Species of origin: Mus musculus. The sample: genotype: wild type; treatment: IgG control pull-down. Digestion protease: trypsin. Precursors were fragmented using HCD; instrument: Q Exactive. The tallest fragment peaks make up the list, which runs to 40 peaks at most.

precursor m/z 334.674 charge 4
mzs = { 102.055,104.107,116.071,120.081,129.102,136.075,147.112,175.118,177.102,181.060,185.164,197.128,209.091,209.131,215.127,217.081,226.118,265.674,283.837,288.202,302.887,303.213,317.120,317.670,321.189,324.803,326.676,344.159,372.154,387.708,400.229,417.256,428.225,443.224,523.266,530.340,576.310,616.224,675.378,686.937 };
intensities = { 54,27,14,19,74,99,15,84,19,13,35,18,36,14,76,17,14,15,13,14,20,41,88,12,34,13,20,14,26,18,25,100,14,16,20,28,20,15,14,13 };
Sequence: WVFEEDIGGRK
Probability: 99%
Runners-up: -
Modifications: none; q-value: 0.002; Protein match: Glycerol-3-phosphate dehydrogenase [NAD(+)], cytoplasmic (Gpd1, P13707); Location: 39-49; Neutral mass: 1334.667 Da; Termini: one end was not made by the enzyme
Fragment matches: 417.256 -> y(4)+, 129.102 -> y(1)-H2O+, 102.055 -> imm E, 303.213 -> y(2)+, 530.340 -> y(5)+, 400.229 -> y(4)-NH3+, 120.081 -> imm F, 387.708 -> y(7)++, 443.224 -> y(8)-H2O++, 265.674 -> y(5)++, 147.112 -> y(1)+, 209.131 -> y(4)++